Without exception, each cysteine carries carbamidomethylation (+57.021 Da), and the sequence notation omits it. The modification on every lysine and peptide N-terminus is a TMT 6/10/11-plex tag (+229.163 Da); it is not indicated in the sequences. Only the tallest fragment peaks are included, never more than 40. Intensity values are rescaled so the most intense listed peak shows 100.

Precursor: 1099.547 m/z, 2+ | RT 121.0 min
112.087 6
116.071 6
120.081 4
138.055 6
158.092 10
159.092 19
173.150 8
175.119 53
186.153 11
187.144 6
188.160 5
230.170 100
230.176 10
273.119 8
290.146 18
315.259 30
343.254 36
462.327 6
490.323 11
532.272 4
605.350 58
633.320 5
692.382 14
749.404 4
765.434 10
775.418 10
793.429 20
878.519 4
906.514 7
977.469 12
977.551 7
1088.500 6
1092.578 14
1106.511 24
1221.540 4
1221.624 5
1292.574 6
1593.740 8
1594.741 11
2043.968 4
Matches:
  LFDSTIADEGTWTLEDR [high]
Modifications: only the fixed ones
Elemental formula: C94[13C]4H149N22[15N]O34
Intensity explained: 90%
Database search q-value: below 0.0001
Source protein: NudC domain-containing protein 2 (NUDCD2, Q8WVJ2)
Residues: 66-82
Species: Homo sapiens
Marked peaks:
  112.09 immonium R-NH3
  120.08 immonium F
  158.09 y1-NH3
  159.09 immonium W
  175.12 y1
  230.17 intact tag
  273.12 y2-NH3
  290.15 y2
  315.26 a1
  343.25 b1
  462.33 a2
  490.32 b2
  532.27 y4
  605.35 b3
  633.32 y5
  692.38 b4
  765.43 a5
  775.42 b5-H2O
  793.43 b5
  878.52 a6
  906.51 b6
  977.47 y8
  977.55 b7
  1088.50 y9-H2O
  1092.58 b8
  1106.51 y9
  1221.54 y10
  1221.62 b9
  1292.57 y11
  1593.74 y14
  1594.74 y14 iso1

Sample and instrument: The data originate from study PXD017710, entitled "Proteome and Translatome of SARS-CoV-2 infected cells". Derived from Homo sapiens. The peptides come from proteins digested with trypsin. Mass spectrometer Q Exactive HF, fragmentation HCD.